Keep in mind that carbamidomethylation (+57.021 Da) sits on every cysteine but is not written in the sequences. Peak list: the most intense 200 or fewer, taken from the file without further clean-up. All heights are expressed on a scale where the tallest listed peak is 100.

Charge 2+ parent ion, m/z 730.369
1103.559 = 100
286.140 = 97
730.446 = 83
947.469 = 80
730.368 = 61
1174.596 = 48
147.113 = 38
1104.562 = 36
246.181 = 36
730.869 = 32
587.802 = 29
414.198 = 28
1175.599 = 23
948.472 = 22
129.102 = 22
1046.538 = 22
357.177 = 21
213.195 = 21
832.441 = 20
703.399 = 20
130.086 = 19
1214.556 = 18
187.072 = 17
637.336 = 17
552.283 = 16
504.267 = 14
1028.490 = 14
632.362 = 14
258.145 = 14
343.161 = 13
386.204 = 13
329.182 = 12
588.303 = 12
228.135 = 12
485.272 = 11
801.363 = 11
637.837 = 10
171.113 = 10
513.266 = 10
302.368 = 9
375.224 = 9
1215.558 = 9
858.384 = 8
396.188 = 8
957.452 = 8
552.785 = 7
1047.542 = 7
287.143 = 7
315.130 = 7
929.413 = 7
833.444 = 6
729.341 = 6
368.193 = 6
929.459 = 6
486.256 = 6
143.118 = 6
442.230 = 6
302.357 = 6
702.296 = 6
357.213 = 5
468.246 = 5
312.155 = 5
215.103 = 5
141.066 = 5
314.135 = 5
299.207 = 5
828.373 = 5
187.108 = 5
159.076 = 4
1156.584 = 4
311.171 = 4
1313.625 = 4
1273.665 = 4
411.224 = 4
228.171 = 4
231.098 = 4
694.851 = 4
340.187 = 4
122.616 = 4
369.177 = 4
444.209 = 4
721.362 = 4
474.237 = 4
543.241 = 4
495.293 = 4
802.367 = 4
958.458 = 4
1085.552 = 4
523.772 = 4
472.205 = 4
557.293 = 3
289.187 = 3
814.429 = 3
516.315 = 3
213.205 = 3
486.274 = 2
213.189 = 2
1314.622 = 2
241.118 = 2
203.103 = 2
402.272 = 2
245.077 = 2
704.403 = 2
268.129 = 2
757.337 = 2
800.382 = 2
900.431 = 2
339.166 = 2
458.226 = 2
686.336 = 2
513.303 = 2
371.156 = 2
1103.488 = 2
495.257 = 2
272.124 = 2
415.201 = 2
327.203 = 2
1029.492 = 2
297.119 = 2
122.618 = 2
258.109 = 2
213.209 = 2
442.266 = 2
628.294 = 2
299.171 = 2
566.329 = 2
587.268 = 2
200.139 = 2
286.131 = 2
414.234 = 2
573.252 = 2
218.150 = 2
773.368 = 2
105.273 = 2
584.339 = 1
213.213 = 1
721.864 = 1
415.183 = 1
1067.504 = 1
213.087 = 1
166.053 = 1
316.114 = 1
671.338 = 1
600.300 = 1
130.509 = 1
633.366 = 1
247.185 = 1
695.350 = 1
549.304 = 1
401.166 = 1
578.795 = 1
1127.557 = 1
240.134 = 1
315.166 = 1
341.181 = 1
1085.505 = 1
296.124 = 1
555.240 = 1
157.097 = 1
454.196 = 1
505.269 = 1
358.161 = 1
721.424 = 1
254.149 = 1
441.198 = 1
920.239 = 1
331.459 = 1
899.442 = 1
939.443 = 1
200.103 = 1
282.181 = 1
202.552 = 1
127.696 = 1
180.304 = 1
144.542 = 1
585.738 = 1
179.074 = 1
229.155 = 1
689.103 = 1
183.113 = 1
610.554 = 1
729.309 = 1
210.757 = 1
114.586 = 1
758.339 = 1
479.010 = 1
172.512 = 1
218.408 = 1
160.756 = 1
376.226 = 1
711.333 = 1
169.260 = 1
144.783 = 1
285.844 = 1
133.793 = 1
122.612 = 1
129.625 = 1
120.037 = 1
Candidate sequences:
1. ADVAGVDEAKEEVK [very high, 99%]
Mods: none
Molecular formula: C61H102N16O25
Theoretical neutral mass: 1458.7202 Da
Share of listed intensity explained: 76%
Bond coverage: 13 of 13
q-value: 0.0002
Precursor neutral mass: 1458.723 Da
Stretches of unproven order: none
Explained peaks:
| m/z | ion |
|---|---|
| 147.113 | y1 |
| 246.181 | y2 |
| 375.224 | y3 |
| 504.267 | y4 |
| 632.362 | y5 |
| 703.399 | y6 |
| 832.441 | y7 |
| 947.469 | y8 |
| 474.237 | y8(2+) |
| 1046.538 | y9 |
| 523.772 | y9(2+) |
| 1103.559 | y10 |
| 552.283 | y10(2+) |
| 1174.596 | y11 |
| 587.802 | y11(2+) |
| 1273.665 | y12 |
| 637.336 | y12(2+) |
| 694.851 | y13(2+) |
| 187.072 | b2 |
| 286.140 | b3 |
| 357.177 | b4 |
| 414.198 | b5 |
| 513.266 | b6 |
| 628.294 | b7 |
| 757.337 | b8 |
| 828.373 | b9 |
| 1085.505 | b11 |
| 1214.556 | b12 |
| 1313.625 | b13 |
| 129.102 | y1-18 |
| 130.086 | y1-17 |
| 228.171 | y2-18 |
| 229.155 | y2-17 |
| 357.213 | y3-18 |
| 486.256 | y4-18 |
| 814.429 | y7-18 |
| 929.459 | y8-18 |
| 1085.552 | y10-18 |
| 1156.584 | y11-18 |
| 578.795 | y11-18(2+) |
| 686.336 | y13-17(2+) |
| 268.129 | b3-18 |
| 339.166 | b4-18 |
| 396.188 | b5-18 |
| 495.257 | b6-18 |
| 939.443 | b10-17 |
| 1067.504 | b11-18 |
| 159.076 | a2 |
| 258.145 | a3 |
| 329.182 | a4 |
| 386.204 | a5 |
| 485.272 | a6 |
| 600.300 | a7 |
| 729.341 | a8 |
| 800.382 | a9 |
| 721.362 | parent-18(2+) |
| 730.368 | parent(2+) |
| 143.118 | internal-VA-28 |
| 157.097 | internal-GV |
| 171.113 | internal-VA |
| 187.108 | internal-DV-28 |
| 200.139 | internal-AK |
| 215.103 | internal-DV |
| 228.135 | internal-VAG |
| 245.077 | internal-DE |
| 272.124 | internal-GVD |
| 316.114 | internal-DEA |
| 327.203 | internal-VAGV |
| 343.161 | internal-DVAG |
| 358.161 | internal-EEV |
| 401.166 | internal-GVDE |
| 415.183 | internal-VDEA |
| 444.209 | internal-DEAK |
| 458.226 | internal-EAKE |
| 247.185 | y2 iso1 |
| 287.143 | b3 iso1 |
| 376.226 | y3 iso1 |
| 415.201 | b5 iso1 |
| 486.274 | a6 iso1 |
| 505.269 | y4 iso1 |
| 552.785 | y10(2+) iso1 |
| 588.303 | y11(2+) iso1 |
| 633.366 | y5 iso1 |
| 637.837 | y12(2+) iso1 |
| 695.350 | y13(2+) iso1 |
| 704.403 | y6 iso1 |
| 721.864 | parent-18(2+) iso1 |
| 730.869 | parent(2+) iso1 |
| 758.339 | b8 iso1 |
| 833.444 | y7 iso1 |
| 948.472 | y8 iso1 |
| 1047.542 | y9 iso1 |
| 1104.562 | y10 iso1 |
| 1175.599 | y11 iso1 |
| 1215.558 | b12 iso1 |
| 1314.622 | b13 iso1 |

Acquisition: The origin of the sample is Legionella pneumophila. Enzyme used for proteolysis: trypsin. Fragmentation: HCD; instrument: Q Exactive.